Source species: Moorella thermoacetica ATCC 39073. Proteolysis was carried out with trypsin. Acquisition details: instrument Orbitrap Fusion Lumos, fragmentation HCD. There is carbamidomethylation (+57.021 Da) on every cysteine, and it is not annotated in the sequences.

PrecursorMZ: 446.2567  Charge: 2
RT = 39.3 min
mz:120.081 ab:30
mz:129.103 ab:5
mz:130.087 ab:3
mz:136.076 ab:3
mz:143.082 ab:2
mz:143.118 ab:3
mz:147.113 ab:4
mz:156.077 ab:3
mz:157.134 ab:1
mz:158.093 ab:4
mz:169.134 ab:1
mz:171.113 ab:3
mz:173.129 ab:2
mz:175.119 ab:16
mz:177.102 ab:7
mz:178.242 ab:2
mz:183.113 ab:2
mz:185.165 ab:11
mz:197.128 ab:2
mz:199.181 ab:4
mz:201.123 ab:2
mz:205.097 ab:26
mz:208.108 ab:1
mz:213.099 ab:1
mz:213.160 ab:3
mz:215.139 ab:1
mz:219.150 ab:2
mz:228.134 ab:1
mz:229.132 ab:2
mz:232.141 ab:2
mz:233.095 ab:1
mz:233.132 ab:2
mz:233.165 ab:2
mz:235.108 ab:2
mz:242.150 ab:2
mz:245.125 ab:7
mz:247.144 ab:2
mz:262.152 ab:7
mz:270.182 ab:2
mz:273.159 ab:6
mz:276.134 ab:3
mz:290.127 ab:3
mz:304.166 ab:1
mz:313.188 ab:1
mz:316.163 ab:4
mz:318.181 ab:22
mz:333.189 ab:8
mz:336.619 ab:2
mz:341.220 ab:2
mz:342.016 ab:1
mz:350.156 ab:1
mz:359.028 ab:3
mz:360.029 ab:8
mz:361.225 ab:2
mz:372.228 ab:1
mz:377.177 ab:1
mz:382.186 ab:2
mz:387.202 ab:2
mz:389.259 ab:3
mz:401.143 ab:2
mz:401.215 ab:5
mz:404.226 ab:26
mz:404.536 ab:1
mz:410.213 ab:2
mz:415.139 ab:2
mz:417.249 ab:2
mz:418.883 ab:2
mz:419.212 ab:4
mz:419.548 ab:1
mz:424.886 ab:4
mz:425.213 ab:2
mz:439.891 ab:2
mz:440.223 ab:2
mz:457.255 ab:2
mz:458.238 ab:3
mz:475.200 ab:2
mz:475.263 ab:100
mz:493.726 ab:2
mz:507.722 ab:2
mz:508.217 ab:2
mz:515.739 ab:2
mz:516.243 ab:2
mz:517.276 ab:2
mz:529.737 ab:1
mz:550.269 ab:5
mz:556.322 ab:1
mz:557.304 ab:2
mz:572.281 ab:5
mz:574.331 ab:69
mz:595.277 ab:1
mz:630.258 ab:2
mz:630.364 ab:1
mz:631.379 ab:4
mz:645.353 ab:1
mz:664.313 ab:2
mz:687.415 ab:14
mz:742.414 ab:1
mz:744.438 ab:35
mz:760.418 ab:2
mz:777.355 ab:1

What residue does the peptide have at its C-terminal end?
Arginine, written R.

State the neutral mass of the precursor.
The m/z less the proton mass (1.00728), all multiplied by 2, is 890.499 Da.

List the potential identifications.
FGLVAAASR, 0.99

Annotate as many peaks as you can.
120.08 [imm(F)], 143.08 [int(AA)], 143.12 [int(GL-CO)], 158.09 [y1-NH3], 171.11 [int(GL)], 175.12 [y1], 177.10 [a2], 185.17 [int(LV-CO)], 205.10 [b2], 213.16 [int(LV)], 229.13 [y5-H2O^2+], 242.15 [int(VAA)], 245.13 [y2-NH3], 262.15 [y2], 270.18 [int(GLV)], 313.19 [int(VAAA)], 316.16 [y3-NH3], 318.18 [b3], 333.19 [y3], 341.22 [int(GLVA)], 387.20 [y4-NH3], 404.23 [y4], 417.25 [b4], 457.26 [y5-H2O], 458.24 [y5-NH3], 475.26 [y5], 556.32 [y6-H2O], 557.30 [y6-NH3], 574.33 [y6], 630.36 [b7], 687.42 [y7], 744.44 [y8]

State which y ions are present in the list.
y1, y2, y3, y4, y5, y6, y7 and y8.

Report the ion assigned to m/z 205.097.
Ion b2 is the peak at m/z 205.097: the first 2 residues (FG), charge 1+.